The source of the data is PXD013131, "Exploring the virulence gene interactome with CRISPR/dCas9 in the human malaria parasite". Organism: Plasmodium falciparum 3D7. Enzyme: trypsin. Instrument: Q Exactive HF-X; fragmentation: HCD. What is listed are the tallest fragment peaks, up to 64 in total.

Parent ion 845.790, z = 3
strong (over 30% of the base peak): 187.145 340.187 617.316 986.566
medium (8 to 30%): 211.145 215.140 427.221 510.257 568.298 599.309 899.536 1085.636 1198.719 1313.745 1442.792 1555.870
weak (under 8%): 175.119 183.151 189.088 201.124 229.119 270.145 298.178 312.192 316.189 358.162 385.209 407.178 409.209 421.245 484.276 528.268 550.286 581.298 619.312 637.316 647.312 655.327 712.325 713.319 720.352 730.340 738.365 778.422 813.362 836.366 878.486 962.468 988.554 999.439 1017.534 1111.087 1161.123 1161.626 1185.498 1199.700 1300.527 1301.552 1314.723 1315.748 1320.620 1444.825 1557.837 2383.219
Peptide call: TLTSVYDSILEDIVSPSEIIGKR
ID confidence: 98%
Close rivals: none in contention
Elemental formula: C112H187N27O39
Monoisotopic mass: 2534.3479 Da
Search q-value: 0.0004
From protein: 40S ribosomal protein S7 (PF3D7_1302800, Q8IET7)
Residues: 118-140
Protein's organism: Plasmodium falciparum
Order not shown by the fragments: T1-L2, S4-V5, Y6-I9, P16-K22
Peak annotations: y1 at 175.119 | a2 at 187.145 | int(TS) at 189.088 | int(SI) at 201.124 | b2 at 215.140 | int(DI) at 229.119 | b3-H2O at 298.178 | b3 at 316.189 | int(LED) at 358.162 | b4-H2O at 385.209 | int(PSEI) at 427.221 | b5-H2O at 484.276 | y8 at 899.536 | y9 at 986.566 | y18²⁺ at 1017.534 | y10 at 1085.636 | y21²⁺ at 1161.123 | y21²⁺+i at 1161.626 | y11 at 1198.719 | y12 at 1313.745 | y13 at 1442.792 | y14 at 1555.870